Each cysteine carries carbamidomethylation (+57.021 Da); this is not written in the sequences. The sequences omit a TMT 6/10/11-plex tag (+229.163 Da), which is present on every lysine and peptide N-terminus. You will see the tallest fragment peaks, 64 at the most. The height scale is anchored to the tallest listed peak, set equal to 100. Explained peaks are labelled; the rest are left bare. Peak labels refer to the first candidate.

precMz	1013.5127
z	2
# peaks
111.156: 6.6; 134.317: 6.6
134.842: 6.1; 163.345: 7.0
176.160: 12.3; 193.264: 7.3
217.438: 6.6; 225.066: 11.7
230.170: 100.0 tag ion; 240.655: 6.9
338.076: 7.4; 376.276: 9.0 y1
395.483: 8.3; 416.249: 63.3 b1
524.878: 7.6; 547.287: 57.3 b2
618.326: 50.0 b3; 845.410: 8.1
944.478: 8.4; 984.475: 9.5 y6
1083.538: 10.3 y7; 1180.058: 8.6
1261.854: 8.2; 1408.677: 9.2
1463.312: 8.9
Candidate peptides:
1. WMAPEVVMCETSK, secure, 99%
Mods: only the fixed ones | Molecular formula: C83[13C]8H146N18[15N]2O25S3 | Calculated monoisotopic mass: 2025.0139 Da | Mass error: -1.5 ppm | Bond coverage: 6 of 12 | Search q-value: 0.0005 | Protein: STE20-like serine/threonine-protein kinase (SLK, Q9H2G2) | Termini: one end was not made by the enzyme

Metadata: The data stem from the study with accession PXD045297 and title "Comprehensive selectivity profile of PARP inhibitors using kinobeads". The sample was prepared from Homo sapiens. The sample: material: lysate mix of HEK293, K-562, HepG2 cells and placenta; method: kinobeads pull-down, TMT labelled. Proteins were proteolysed with trypsin.